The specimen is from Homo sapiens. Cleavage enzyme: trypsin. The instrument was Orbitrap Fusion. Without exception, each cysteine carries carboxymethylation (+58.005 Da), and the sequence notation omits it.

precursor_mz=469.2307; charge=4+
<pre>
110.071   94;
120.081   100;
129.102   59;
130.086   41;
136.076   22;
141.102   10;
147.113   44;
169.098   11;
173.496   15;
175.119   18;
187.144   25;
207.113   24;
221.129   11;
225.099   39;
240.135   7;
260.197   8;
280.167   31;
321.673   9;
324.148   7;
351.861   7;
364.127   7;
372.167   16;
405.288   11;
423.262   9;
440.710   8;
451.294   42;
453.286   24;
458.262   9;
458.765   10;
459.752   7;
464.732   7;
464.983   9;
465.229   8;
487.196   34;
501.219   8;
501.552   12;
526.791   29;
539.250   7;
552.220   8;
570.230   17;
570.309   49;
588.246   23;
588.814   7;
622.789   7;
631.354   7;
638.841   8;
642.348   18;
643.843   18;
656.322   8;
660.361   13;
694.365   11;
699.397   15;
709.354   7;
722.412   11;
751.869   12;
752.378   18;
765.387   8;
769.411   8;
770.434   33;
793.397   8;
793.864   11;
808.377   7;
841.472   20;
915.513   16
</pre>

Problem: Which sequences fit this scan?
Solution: HSFDTFSHQRPCLLK
Certainty: 0.99

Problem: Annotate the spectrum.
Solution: y1 +K = 147.113; y2 +L = 260.197; y3 2+ +L = 187.144; y5 +PC = 631.354; y7 +QR = 915.513; y7 2+ = 458.262; y8 2+ +H = 526.791; y9 2+ +S = 570.309; y10 2+ +F = 643.843; y11 2+ +T = 694.365; y12 2+ +D = 751.869; b2 +HS = 225.099; b3 +F = 372.167; b4 +D = 487.196; b5 +T = 588.246; b12 3+ = 501.219; y1-H2O = 129.102; y1-NH3 = 130.086; y6-NH3 = 770.434; b5-H2O = 570.230; precursor-H2O 4+ = 464.732; precursor-NH3 4+ = 464.983; imm H = 110.071; imm F = 120.081; y7 2+ iso1 = 458.765; b12 3+ iso1 = 501.552

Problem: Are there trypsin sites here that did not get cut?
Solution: The peptide contains none.

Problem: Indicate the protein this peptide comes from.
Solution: Aldehyde dehydrogenase family 3 member A2 (ALDH3A2, P51648), residues 414 to 428.

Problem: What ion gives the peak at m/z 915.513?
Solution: The ion y7 accounts for m/z 915.513: the last 7 residues (QRPCLLK), charge 1+.